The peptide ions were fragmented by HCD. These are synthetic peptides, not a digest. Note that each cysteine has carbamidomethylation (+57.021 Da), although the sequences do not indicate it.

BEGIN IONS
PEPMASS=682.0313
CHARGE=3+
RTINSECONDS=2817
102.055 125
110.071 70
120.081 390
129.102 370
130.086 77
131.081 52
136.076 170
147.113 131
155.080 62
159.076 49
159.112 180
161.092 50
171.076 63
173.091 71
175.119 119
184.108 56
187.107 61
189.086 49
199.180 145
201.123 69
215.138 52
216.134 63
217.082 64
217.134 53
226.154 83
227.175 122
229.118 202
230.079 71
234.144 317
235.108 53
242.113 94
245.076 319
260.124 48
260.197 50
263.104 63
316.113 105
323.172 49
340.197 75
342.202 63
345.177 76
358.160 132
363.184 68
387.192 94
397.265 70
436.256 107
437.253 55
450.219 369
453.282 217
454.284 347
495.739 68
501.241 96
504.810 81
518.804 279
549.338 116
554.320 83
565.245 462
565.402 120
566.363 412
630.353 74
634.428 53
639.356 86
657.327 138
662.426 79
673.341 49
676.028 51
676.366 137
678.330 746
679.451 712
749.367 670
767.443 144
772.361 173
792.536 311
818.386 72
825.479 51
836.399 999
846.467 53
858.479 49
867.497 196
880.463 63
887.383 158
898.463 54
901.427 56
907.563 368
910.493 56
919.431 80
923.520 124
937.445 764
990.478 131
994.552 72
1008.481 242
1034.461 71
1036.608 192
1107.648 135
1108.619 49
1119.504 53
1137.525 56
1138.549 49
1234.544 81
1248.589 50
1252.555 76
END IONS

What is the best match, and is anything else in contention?
NPKILILDEATSALDSESK (confidence 99%)

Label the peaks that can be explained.
102.055 -> E immonium, 129.102 -> y1-18, 130.086 -> y1-17, 131.081 -> internal-SA-28, 147.113 -> y1, 159.076 -> internal-SA, 161.092 -> internal-TS-28, 171.076 -> internal-TS-18, 173.091 -> y3-18(2+), 184.108 -> a2, 189.086 -> internal-TS, 199.180 -> internal-IL-28, 201.123 -> internal-LD-28, 216.134 -> y2-18, 217.082 -> internal-SE, 226.154 -> internal-PK, 227.175 -> internal-IL, 229.118 -> internal-LD, 234.144 -> y2, 242.113 -> internal-ATS-18, 245.076 -> internal-DE, 260.124 -> internal-ATS, 316.113 -> internal-DEA, 323.172 -> b3-17, 340.197 -> b3, 342.202 -> internal-ILD, 345.177 -> y3-18, 358.160 -> internal-LDE, 363.184 -> y3, 436.256 -> b4-17, 450.219 -> y4, 453.282 -> b4, 454.284 -> b8(2+), 495.739 -> y10-18(2+), 518.804 -> b9(2+), 549.338 -> b5-17, 554.320 -> b10(2+), 565.245 -> y5, 566.363 -> b5, 639.356 -> b12-18(2+), 662.426 -> b6-17, 676.028 -> p-18(3+), 678.330 -> y6, 679.451 -> b6, 749.367 -> y7, 792.536 -> b7, 818.386 -> y8-18, 836.399 -> y8, 907.563 -> b8, 919.431 -> y9-18, 937.445 -> y9, 990.478 -> y10-18, 1008.481 -> y10, 1036.608 -> b9, 1107.648 -> b10, 1119.504 -> y11-18, 1137.525 -> y11, 1234.544 -> y12-18, 1252.555 -> y12

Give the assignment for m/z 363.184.
m/z 363.184 = y3; the last 3 residues (ESK), charge 1+.

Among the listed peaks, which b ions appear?
b3, b4, b5, b6, b7, b8, b9 and b10.

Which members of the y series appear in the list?
y1, y2, y3, y4, y5, y6, y7, y8, y9, y10, y11 and y12.